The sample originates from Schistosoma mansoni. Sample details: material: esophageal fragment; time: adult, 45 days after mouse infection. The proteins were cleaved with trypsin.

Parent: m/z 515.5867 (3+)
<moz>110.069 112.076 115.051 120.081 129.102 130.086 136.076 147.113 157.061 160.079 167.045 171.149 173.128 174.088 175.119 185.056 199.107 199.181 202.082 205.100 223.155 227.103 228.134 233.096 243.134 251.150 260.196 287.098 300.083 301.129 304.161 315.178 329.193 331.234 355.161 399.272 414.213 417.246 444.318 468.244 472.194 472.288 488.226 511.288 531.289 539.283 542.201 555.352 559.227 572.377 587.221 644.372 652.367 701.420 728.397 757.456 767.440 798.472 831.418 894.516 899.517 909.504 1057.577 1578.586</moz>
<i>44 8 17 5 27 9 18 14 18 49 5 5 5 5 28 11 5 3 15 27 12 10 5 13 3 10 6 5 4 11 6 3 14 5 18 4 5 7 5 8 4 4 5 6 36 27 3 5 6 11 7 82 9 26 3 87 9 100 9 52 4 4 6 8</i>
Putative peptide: SNDGNYHIINIER [very strong, 99%]
Formula: C65H101N21O23; Theoretical neutral mass: 1543.7379 Da; Error: +0.2 ppm; Cleavages seen: 9 of 12; Precursor neutral mass: 1543.738 Da
Peak identities: {"175.119": "y1", "304.161": "y2", "417.246": "y3", "531.289": "y4", "644.372": "y5", "757.456": "y6", "894.516": "y7", "1057.577": "y8", "202.082": "b2", "185.056": "b2-17", "300.083": "b3-17", "174.088": "a2", "223.155": "internal HI-28", "228.134": "internal IN", "243.134": "internal IE", "251.150": "internal HI", "287.098": "internal NDG", "301.129": "internal YH", "414.213": "internal YHI", "472.194": "internal GNYH", "110.069": "immonium H", "136.076": "immonium Y"}